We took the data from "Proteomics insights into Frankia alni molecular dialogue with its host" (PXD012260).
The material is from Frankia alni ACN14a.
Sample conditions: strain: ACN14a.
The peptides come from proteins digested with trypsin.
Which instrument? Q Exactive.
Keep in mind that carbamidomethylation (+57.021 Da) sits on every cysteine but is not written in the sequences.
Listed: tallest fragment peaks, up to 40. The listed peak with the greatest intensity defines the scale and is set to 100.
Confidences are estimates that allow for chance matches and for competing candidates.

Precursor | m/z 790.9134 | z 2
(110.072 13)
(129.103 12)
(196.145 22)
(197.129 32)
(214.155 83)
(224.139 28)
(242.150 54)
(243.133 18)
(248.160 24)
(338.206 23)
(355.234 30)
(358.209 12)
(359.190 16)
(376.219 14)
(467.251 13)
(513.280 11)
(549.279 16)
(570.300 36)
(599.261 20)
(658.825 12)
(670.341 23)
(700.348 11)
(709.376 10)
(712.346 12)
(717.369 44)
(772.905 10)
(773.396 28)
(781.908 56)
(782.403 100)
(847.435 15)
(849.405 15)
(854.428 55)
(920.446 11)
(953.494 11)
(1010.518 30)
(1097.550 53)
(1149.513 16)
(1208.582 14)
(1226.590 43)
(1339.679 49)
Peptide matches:
* QLLESGVHFGHQTK [firm, 99%]
Calculated monoisotopic mass: 1579.8107 Da
Precursor error: +1.0 ppm
Intensity explained: 84%
From protein: Small ribosomal subunit protein uS2 (rpsB, Q0RDQ4)
Location: 8-21
Observed mass: 1579.812 Da
Order not fixed by the main ion series: Q1-L2, T13-K14
Assigned peaks: precursor-NH3²⁺ at 782.40, a2 at 214.16, precursor-H2O²⁺ at 781.91, y7 at 854.43, b2 at 242.15, y10 at 1097.55, y12 at 1339.68, y6 at 717.37, y11 at 1226.59, y5 at 570.30, y9 at 1010.52, b3 at 355.23, b2-H2O at 224.14, y2 at 248.16, y12²⁺ at 670.34, b3-NH3 at 338.21, internal LE at 243.13, y3-NH3 at 359.19, y10²⁺ at 549.28, b8-NH3 at 847.44, y11-H2O at 1208.58, y3 at 376.22, imm H at 110.07, b4-NH3 at 467.25, y3-H2O at 358.21, y1-H2O at 129.10, b12-NH3²⁺ at 658.83, y6-NH3 at 700.35, y8 at 953.49, y4 at 513.28
Probable second peptide in the scan: GFTQNDAHIYCTR (2+), giving y4 at 599.26, y5 at 712.35, y6 at 849.41, y7 at 920.45, y9 at 1149.51